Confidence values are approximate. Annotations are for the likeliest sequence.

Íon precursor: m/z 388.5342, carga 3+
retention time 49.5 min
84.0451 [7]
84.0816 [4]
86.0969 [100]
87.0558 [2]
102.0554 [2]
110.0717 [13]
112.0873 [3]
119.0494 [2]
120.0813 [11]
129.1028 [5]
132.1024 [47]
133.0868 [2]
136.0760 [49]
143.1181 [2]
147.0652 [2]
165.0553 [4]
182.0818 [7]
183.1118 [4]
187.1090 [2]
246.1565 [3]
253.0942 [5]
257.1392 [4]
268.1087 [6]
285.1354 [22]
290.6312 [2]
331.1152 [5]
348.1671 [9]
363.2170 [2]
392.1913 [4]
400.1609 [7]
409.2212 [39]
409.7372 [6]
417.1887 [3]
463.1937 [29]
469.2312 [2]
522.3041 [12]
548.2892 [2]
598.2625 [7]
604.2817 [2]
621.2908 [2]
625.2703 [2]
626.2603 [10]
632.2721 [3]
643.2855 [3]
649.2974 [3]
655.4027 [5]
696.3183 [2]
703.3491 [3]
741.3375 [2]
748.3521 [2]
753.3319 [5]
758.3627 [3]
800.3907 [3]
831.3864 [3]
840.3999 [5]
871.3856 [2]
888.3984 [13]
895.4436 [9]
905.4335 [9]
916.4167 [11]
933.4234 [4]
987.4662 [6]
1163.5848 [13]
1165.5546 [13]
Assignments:
86.0969,immonium L/I
136.0760,immonium Y
132.1024,y1
285.1354,b2
110.0717,immonium H
1163.5848,p
120.0813,immonium F
905.4335,a8
400.1609,b3
253.0942,internal HD
257.1392,a2
933.4234,b8
84.0816,immonium K-17
87.0558,immonium N
Candidates, best first:
- FHDKYGNAVL (prob. 99%)
Modified residues: none; Molecular formula: C54H78N14O15; Explained intensity: 50%; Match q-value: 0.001; Observed mass: 1162.581 Da; Order not fixed by the main ion series: F1-H2, K4-A8

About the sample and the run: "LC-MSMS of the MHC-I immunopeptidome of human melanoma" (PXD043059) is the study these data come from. The sample was prepared from Homo sapiens. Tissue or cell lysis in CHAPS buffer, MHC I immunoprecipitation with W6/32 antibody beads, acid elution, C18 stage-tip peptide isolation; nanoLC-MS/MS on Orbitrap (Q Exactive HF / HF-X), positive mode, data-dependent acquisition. Sample conditions: extract: MHC class I immunoprecipitated peptides. Digestion enzyme: none used.